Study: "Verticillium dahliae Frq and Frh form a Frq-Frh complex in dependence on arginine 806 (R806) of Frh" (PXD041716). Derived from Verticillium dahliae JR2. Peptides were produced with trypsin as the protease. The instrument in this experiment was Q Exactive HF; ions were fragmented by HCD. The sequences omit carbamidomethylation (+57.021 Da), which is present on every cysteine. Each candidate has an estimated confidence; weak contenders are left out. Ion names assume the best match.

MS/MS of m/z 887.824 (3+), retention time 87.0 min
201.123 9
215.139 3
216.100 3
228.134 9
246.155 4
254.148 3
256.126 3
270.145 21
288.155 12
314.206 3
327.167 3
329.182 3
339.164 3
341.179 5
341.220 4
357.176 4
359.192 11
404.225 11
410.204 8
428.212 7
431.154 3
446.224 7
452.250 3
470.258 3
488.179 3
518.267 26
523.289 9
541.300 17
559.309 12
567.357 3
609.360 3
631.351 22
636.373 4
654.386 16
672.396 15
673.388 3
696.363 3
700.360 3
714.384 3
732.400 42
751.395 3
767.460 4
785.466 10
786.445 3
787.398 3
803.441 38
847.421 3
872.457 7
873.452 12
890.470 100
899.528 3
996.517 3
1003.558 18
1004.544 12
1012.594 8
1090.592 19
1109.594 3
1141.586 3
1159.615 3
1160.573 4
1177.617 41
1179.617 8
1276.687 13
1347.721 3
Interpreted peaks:
mz,ion
246.16,y2
404.23,y4
518.27,y5
631.35,y6
732.40,y7
803.44,y8
890.47,y9
1003.56,y10
1090.59,y11
1177.62,y12
1276.69,y13
1347.72,y14
288.16,b3
359.19,b4
446.22,b5
559.31,b6
672.40,b7
899.53,b9
1012.59,b10
714.38,y7-H2O
872.46,y9-H2O
873.45,y9-NH3
1159.62,y12-H2O
270.15,b3-H2O
341.18,b4-H2O
428.21,b5-H2O
541.30,b6-H2O
654.39,b7-H2O
767.46,b8-H2O
201.12,int. SL
215.14,int. TI
216.10,int. NT
228.13,int. LN
314.21,int. SLL
329.18,int. INT
341.22,int. LLN
Peptide call: SSLASLLLNINTSAVSSISATINGTAR
ID confidence: 99%
Chemical formula: C112H197N33O41; Bond coverage: 19 of 26; Taxon: Verticillium dahliae; Stretches of unproven order: S1-L3, L8-N9, N11-S13, G24-T25, A26-R27